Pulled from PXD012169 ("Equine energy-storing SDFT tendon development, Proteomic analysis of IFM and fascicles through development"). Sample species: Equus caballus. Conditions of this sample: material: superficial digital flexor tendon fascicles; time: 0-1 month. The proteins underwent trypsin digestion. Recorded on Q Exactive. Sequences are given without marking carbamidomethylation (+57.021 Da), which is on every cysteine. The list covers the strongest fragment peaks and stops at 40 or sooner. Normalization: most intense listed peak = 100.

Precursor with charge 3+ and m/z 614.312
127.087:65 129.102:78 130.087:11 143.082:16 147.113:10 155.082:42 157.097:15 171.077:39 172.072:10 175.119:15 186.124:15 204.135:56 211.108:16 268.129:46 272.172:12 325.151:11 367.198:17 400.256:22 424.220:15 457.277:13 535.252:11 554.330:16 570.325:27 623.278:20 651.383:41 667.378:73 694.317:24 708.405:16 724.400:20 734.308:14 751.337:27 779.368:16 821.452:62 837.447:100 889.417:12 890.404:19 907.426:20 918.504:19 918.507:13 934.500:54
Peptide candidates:
1. VGPP(+15.99)GPSGNAGPP(+15.99)GPP(+15.99)GPVGK	possible, 55%
Ion assignments:
| m/z | ion |
|---|---|
| 147.113 | y(1) |
| 204.135 | y(2) |
| 400.256 | y(4) |
| 457.277 | y(5) |
| 570.325 | y(6) |
| 667.378 | y(7) |
| 724.400 | y(8) |
| 837.447 | y(9) |
| 934.500 | y(10) |
| 157.097 | b(2) |
| 367.198 | b(4) |
| 424.220 | b(5) |
| 779.368 | b(9) |
| 907.426 | b(11) |
| 130.087 | y(1)-NH3 |
| 186.124 | y(2)-H2O |
| 889.417 | b(11)-H2O |
| 890.404 | b(11)-NH3 |
| 129.102 | a(2) |
| 127.087 | internal-GP-CO |
| 143.082 | internal-P(+15.99)G-CO |
| 155.082 | internal-GP |
| 171.077 | internal-P(+15.99)G |
| 172.072 | internal-GN |
| 211.108 | internal-PP(+15.99) |
| 268.129 | internal-GPP(+15.99) |
| 325.151 | internal-GPP(+15.99)G |
| 535.252 | internal-PP(+15.99)GPP(+15.99)G |